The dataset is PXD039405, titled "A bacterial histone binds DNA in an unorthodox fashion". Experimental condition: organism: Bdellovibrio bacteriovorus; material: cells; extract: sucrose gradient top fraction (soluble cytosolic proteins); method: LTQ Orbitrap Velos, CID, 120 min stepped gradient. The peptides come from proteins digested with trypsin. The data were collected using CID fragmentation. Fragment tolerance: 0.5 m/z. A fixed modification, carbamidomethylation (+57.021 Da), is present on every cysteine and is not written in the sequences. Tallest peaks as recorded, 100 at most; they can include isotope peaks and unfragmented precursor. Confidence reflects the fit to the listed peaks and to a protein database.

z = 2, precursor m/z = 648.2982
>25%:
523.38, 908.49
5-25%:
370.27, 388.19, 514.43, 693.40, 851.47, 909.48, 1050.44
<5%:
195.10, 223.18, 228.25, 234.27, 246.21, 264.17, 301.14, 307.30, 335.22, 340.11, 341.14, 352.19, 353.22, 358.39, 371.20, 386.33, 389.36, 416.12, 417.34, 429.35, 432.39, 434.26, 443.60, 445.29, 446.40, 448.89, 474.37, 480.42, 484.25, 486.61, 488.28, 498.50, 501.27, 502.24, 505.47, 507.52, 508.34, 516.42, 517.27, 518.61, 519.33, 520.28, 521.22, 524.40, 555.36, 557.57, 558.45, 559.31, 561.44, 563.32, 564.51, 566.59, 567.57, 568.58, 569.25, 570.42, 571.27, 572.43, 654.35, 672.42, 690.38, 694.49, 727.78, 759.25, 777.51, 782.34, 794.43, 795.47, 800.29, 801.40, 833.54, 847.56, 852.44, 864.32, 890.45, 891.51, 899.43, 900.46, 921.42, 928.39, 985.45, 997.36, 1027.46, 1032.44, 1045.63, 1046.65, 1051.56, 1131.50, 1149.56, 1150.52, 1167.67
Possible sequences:
1. SYHGGTSSSGEVK: 99%
Chemical formula: C53H82N16O22 | Theoretical neutral mass: 1294.5790 Da | Cleavages seen: 7 of 12 | Precursor neutral mass: 1294.582 Da | Specificity: one end was not made by the enzyme
Matched peaks: 523.38 -> y11^2; 908.49 -> y10; 909.48 -> y10+i; 370.27 -> b3-H2O; 514.43 -> y11-H2O^2; 851.47 -> y9; 1050.44 -> b11; 388.19 -> b3; 693.40 -> y7; 794.43 -> y8; 852.44 -> y9+i; 246.21 -> y2; 1149.56 -> b12; 1051.56 -> b11+i; 1045.63 -> y11; 445.29 -> b4; 890.45 -> y10-H2O; 371.20 -> b3-H2O+i; 1150.52 -> b12+i; 694.49 -> y7+i; 1046.65 -> y11+i; 795.47 -> y8+i; 389.36 -> b3+i; 446.40 -> b4+i